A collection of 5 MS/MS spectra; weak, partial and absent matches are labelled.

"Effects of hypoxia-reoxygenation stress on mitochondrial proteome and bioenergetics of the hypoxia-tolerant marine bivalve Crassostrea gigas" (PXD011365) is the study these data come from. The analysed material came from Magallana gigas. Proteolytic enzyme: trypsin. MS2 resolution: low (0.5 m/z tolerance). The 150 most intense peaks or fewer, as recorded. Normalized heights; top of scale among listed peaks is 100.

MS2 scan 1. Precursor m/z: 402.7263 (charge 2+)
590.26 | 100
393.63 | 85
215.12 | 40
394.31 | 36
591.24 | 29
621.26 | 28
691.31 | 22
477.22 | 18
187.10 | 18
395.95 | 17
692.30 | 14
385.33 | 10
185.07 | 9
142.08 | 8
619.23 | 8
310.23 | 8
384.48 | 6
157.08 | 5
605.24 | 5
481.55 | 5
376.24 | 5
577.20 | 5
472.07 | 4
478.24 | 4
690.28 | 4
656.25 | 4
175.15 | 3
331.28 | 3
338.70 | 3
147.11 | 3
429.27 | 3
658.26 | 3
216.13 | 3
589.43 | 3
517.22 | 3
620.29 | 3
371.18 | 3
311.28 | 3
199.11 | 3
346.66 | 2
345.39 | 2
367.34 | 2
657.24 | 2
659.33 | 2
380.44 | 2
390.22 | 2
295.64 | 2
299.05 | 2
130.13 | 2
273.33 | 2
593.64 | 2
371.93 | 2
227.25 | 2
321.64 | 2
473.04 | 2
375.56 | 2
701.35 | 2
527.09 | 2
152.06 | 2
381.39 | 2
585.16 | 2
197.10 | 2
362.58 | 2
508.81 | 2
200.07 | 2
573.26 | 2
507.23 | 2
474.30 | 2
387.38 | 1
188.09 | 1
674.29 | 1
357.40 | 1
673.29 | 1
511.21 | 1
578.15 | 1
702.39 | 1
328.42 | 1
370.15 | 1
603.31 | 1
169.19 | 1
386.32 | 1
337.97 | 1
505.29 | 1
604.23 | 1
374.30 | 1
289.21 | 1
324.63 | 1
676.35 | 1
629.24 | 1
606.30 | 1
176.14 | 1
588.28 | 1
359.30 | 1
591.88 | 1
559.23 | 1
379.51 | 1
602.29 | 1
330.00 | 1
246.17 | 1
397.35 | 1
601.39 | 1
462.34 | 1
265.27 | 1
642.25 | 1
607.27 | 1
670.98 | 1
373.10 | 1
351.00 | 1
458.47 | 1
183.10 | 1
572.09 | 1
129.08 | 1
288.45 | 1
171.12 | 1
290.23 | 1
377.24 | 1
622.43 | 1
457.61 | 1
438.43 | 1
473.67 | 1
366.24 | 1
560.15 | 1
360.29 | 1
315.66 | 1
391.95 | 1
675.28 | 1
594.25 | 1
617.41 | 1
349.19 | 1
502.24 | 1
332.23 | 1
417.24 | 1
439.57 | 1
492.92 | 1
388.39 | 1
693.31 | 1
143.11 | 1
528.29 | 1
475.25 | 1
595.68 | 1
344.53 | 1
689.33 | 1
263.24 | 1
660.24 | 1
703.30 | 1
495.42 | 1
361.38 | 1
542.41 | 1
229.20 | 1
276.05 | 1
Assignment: ITITNDK
P(correct): 0.65
Ions assigned: 147.11 y1, 187.10 a2, 215.12 b2, 295.64 y5^2, 310.23 b3-H2O, 376.24 y3, 377.24 y3+i, 393.63 prec-H2O^2, 429.27 b4, 477.22 y4, 478.24 y4+i, 590.26 y5, 591.24 y5+i, 658.26 b6, 691.31 y6

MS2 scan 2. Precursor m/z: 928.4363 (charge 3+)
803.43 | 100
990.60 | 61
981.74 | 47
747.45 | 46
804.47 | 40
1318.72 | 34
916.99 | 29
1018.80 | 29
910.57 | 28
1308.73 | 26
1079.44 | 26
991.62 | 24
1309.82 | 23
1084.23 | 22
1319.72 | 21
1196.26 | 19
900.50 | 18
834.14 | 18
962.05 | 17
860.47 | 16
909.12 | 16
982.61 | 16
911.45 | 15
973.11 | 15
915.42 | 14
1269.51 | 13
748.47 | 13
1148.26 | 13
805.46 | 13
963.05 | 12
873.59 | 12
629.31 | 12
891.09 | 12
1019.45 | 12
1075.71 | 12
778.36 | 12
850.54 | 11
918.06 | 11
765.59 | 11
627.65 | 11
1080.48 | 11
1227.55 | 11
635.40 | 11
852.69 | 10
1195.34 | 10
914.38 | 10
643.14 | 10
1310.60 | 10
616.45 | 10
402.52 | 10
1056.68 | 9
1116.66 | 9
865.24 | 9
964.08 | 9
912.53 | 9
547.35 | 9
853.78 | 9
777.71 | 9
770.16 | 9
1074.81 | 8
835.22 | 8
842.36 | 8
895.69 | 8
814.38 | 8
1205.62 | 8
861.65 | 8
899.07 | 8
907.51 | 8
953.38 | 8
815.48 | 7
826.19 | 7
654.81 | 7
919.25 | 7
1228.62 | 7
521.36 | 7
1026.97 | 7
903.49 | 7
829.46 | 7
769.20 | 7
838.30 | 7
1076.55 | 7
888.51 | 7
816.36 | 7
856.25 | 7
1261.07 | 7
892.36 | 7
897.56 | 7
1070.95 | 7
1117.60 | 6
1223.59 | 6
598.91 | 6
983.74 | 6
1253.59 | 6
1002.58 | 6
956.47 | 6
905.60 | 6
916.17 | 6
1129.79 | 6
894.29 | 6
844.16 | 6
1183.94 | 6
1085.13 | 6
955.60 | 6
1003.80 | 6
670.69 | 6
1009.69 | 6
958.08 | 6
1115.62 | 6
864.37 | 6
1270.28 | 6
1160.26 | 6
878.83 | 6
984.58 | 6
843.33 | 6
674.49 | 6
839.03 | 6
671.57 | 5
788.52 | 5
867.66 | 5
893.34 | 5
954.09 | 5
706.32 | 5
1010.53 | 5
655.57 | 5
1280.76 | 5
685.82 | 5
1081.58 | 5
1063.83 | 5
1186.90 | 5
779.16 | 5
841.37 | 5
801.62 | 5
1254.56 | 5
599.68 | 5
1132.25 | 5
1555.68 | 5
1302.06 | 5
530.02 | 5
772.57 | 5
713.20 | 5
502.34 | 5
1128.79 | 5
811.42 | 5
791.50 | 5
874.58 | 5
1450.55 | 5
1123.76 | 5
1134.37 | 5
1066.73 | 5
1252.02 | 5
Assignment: no reliable match

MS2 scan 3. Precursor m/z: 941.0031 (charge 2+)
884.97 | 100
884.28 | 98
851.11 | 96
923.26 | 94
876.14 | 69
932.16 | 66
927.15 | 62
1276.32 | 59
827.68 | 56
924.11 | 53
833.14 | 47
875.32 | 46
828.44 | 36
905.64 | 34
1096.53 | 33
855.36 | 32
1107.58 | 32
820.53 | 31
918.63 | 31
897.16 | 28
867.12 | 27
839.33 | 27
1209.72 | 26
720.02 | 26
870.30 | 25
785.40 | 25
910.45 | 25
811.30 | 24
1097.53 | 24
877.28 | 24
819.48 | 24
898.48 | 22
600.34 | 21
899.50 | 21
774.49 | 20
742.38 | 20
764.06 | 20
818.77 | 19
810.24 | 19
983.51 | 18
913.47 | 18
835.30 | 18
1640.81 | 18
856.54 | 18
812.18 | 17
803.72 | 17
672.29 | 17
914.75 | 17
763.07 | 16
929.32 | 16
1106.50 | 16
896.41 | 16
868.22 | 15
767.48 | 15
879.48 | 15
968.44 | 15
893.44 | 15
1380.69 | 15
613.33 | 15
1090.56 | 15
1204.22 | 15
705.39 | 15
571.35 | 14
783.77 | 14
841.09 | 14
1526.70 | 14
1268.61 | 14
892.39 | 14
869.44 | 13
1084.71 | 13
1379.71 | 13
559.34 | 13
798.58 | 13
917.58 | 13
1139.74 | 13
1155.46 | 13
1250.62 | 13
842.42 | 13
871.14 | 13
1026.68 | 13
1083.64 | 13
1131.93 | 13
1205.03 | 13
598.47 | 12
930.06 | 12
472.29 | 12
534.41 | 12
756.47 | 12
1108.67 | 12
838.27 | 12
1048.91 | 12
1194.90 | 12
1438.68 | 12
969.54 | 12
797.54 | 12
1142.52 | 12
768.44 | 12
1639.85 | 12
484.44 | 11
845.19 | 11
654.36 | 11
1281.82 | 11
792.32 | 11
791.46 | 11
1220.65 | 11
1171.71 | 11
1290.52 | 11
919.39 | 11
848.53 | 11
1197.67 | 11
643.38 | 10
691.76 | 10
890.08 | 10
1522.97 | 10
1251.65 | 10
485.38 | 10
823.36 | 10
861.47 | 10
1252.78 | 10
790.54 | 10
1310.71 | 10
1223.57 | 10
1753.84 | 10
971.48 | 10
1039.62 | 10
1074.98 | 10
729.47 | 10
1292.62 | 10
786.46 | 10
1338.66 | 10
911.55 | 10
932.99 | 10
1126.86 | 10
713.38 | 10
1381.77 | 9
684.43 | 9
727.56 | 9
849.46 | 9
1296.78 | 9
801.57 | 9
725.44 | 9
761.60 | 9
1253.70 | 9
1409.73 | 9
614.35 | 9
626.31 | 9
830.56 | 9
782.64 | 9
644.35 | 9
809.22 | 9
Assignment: no peptide assigned

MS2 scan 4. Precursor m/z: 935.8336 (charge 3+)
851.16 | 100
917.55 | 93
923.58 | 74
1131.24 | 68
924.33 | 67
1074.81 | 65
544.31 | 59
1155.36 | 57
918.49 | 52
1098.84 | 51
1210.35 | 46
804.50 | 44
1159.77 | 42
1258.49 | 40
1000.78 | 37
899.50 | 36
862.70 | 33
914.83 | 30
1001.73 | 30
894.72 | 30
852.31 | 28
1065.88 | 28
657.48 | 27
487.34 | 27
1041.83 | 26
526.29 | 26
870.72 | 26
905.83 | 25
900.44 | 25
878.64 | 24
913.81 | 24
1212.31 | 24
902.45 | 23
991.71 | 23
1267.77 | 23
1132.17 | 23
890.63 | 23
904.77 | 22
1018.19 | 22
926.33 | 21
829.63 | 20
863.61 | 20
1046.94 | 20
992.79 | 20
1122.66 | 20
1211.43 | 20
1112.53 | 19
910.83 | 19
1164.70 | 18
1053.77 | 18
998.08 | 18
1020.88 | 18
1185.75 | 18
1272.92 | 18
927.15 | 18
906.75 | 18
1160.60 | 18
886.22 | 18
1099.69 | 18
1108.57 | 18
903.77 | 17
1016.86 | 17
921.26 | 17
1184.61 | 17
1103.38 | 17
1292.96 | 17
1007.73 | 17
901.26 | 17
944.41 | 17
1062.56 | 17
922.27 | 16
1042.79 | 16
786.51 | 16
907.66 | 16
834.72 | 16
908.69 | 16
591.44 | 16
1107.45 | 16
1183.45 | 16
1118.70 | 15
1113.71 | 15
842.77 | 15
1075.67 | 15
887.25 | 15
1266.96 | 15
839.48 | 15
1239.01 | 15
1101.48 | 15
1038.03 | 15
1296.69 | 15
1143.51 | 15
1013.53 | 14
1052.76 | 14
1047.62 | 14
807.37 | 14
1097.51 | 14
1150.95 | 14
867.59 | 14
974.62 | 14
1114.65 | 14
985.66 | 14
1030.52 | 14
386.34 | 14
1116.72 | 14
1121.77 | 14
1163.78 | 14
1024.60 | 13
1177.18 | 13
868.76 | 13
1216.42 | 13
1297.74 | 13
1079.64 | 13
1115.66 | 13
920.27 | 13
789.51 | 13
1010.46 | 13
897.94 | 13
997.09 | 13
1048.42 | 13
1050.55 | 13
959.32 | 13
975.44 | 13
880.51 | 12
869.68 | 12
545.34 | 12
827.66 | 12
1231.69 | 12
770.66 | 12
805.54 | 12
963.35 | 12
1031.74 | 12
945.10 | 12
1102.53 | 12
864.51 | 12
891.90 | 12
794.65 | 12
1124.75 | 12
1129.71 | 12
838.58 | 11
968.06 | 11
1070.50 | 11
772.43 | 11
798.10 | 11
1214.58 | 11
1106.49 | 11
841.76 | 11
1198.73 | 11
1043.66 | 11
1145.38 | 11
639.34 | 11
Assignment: unknown

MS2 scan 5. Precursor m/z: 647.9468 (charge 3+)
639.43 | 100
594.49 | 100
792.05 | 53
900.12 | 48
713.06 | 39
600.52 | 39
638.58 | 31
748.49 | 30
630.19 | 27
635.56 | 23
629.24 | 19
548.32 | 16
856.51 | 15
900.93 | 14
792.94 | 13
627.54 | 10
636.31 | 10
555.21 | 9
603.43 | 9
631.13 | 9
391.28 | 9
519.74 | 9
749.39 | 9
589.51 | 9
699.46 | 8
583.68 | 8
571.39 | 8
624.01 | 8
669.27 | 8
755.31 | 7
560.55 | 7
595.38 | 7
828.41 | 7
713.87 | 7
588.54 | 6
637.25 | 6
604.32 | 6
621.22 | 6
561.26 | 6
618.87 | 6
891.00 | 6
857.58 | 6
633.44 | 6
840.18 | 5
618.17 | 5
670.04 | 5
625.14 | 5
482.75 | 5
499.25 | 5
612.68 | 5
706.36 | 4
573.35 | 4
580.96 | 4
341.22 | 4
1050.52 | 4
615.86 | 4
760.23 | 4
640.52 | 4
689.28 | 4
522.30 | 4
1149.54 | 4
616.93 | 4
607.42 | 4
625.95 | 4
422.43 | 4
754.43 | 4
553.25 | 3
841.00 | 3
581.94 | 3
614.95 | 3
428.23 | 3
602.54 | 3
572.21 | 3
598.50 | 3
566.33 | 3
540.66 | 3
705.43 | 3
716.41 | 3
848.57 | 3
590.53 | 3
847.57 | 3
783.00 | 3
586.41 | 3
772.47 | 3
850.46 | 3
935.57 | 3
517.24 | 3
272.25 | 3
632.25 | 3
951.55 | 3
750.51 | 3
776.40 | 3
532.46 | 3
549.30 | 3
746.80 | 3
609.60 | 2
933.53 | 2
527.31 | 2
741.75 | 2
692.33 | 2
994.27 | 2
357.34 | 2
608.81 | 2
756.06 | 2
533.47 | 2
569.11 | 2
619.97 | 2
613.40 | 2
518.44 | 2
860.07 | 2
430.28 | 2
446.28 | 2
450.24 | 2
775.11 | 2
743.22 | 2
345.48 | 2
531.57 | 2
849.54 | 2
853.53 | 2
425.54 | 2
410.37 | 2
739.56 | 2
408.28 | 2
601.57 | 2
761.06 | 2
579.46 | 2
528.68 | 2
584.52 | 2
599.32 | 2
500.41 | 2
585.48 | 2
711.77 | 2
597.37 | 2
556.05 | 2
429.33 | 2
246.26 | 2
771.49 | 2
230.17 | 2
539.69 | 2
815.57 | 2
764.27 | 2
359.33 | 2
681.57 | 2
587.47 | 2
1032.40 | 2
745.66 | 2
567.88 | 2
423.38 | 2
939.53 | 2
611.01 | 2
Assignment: no peptide assigned